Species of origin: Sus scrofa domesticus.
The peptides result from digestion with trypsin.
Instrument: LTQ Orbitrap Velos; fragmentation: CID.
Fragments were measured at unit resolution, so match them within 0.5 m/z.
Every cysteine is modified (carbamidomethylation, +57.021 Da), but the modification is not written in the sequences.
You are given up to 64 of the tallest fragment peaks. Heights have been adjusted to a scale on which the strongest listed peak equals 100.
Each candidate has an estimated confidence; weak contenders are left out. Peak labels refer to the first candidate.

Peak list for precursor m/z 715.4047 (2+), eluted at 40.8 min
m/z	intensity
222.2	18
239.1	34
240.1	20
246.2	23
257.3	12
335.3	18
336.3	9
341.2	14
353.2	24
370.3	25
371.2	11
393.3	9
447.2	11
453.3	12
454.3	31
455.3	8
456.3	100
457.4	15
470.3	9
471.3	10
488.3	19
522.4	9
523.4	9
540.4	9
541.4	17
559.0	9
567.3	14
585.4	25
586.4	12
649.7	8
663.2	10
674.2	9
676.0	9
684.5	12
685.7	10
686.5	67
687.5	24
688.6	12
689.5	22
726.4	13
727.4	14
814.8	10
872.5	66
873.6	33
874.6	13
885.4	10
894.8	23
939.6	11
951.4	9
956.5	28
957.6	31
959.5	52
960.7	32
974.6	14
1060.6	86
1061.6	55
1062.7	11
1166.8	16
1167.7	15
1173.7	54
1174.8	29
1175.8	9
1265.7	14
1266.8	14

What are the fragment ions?
239.1 b2-H2O | 246.2 y2 | 257.3 b2 | 341.2 y3-H2O | 353.2 b3-NH3 | 370.3 b3 | 453.3 b4-H2O | 454.3 b4-NH3 | 455.3 b4-NH3 iso1 | 456.3 y4 | 457.4 y4 iso1 | 471.3 b4 | 540.4 b5-H2O | 541.4 b5-NH3 | 567.3 y5-H2O | 585.4 y5 | 586.4 y5 iso1 | 686.5 y6 | 687.5 y6 iso1 | 726.4 b6-H2O | 727.4 b6-NH3 | 872.5 y7 | 873.6 y7 iso1 | 956.5 b8-H2O | 959.5 y8 | 960.7 y8 iso1 | 974.6 b8 | 1060.6 y9 | 1061.6 y9 iso1 | 1173.7 y10 | 1174.8 y10 iso1 | 1265.7 b11-H2O | 1266.8 b11-H2O iso1

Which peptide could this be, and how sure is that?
{"QKITSWTEPIVK": "99%"}

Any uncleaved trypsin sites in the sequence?
The count is 1, after K2.